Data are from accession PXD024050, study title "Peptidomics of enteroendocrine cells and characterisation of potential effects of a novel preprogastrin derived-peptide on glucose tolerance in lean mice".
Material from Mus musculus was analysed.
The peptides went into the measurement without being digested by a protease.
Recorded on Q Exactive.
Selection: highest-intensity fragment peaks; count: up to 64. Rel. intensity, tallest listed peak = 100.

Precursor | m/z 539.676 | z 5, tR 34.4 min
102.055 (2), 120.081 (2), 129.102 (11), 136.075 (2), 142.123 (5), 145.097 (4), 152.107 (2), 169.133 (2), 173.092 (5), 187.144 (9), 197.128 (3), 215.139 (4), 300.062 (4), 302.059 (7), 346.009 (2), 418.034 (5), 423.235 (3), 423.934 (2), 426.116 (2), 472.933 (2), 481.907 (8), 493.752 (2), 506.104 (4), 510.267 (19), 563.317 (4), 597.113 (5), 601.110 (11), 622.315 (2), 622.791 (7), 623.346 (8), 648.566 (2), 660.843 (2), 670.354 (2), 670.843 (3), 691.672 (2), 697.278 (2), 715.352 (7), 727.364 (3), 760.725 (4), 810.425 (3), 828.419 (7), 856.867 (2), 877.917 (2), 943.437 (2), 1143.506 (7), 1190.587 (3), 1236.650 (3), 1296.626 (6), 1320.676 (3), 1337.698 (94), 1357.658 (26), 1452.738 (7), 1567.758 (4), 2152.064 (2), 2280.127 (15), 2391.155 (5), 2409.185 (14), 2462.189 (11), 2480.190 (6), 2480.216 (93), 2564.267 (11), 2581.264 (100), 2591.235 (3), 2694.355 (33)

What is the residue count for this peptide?
Peptide length = 23 residues.

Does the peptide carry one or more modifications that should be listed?
No, there is none to report.

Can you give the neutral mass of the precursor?
Applying (m/z − 1.00728) × 5 yields 2693.344 Da.

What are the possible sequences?
LTAEKRLEGEDDPDRSMKLSFRT (99%)

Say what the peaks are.
- y1-H2O, 102.055
- imm(F), 120.081
- TA-CO internal, 145.097
- TA internal, 173.092
- a2, 187.144
- b2-H2O, 197.128
- b2, 215.139
- y3, 423.235
- y4, 510.267
- y9++, 563.317
- y5, 623.346
- y11-NH3++, 660.843
- PDRSMK internal, 715.352
- y19+++, 760.725
- y11-NH3, 1320.676
- y11, 1337.698
- b12, 1357.658
- y12, 1452.738
- y13, 1567.758
- y18, 2152.064
- y19, 2280.127
- y20-H2O, 2391.155
- y20, 2409.185
- y21-H2O, 2462.189
- y21, 2480.216
- y22-NH3, 2564.267
- y22, 2581.264
- precursor, 2694.355

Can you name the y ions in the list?
y3, y4, y5, y9, y11, y12, y13, y18, y19, y20, y21 and y22.

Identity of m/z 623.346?
Ion y5 is the peak at m/z 623.346: the last 5 residues (LSFRT), charge 1+.